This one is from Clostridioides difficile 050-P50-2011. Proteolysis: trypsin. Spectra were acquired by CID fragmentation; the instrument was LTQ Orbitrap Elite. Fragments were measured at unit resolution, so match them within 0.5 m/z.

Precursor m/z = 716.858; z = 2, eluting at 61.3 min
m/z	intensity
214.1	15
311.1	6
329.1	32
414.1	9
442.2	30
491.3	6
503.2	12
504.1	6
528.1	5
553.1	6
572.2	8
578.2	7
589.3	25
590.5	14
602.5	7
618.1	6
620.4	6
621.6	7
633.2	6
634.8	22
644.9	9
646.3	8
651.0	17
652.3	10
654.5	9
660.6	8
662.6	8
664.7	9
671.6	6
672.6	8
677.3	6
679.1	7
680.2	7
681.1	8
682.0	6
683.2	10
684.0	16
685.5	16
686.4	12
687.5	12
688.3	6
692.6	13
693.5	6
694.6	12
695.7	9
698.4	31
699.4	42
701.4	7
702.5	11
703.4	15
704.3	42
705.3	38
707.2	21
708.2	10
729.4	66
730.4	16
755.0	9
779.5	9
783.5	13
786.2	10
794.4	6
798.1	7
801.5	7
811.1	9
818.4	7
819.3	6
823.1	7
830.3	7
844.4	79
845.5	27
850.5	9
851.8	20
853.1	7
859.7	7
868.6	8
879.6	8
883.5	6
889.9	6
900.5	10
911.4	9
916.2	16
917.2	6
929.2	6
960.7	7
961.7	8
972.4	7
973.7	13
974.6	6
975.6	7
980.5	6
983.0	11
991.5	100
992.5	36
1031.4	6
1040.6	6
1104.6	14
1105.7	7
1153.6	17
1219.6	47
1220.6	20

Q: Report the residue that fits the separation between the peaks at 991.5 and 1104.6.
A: The residue matching the gap of 113.1 is leucine or isoleucine (L/I), residue mass 113.1.

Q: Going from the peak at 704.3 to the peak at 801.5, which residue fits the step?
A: Delta = 97.2; match: proline (P) (residue mass 97.1).

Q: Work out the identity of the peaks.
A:
503.2 → y4+
729.4 → y6+
844.4 → y7+
991.5 → y8+
1104.6 → y9+
1219.6 → y10+
214.1 → b2+
329.1 → b3+
442.2 → b4+
589.3 → b5+
704.3 → b6+
801.5 → b7+
1031.4 → b9+
311.1 → b3-H2O+
572.2 → b5-NH3+
730.4 → y6+ 13C
845.5 → y7+ 13C
992.5 → y8+ 13C
1105.7 → y9+ 13C
1220.6 → y10+ 13C

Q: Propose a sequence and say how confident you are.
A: NVDIFDPETNIR (confident)

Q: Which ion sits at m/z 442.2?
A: At m/z 442.2 the ion is b4+, which denotes the first 4 residues (NVDI), charge 1+.

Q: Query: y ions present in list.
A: y4, y6, y7, y8, y9 and y10.